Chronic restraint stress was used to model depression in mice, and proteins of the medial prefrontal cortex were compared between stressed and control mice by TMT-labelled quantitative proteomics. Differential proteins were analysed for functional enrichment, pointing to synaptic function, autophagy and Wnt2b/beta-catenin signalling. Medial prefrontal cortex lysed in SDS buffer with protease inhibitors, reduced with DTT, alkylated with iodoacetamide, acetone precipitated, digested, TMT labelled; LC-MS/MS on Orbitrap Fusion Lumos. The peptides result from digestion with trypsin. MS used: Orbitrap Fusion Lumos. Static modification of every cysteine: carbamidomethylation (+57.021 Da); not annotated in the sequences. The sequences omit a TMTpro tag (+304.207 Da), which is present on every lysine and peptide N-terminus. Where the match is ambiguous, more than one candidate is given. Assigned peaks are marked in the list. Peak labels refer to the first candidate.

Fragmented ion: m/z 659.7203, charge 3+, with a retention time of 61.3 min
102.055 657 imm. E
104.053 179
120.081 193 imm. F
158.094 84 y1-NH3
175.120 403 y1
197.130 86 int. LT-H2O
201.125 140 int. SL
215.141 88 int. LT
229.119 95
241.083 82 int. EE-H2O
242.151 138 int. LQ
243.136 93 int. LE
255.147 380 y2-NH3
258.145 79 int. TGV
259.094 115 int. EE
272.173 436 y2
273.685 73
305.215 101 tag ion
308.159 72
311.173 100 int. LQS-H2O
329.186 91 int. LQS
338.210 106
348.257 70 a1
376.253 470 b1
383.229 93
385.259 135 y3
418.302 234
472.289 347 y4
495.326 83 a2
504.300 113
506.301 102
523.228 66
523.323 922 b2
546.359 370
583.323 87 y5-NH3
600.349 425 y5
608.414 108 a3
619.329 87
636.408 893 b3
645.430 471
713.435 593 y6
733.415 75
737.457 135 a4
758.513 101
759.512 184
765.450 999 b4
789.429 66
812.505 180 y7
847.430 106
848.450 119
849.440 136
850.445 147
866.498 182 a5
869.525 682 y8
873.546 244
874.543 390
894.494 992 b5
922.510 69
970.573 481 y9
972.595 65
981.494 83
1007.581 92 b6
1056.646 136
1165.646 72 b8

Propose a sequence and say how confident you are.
{"AFLEELTGVLQSLPR": "99%"}

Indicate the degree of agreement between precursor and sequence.
The m/z should be 659.7162 in theory, so the error is +6.2 ppm.

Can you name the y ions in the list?
y1, y2, y3, y4, y5, y6, y7, y8 and y9.

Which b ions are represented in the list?
b1, b2, b3, b4, b5, b6 and b8.

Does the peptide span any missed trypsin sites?
No site was missed.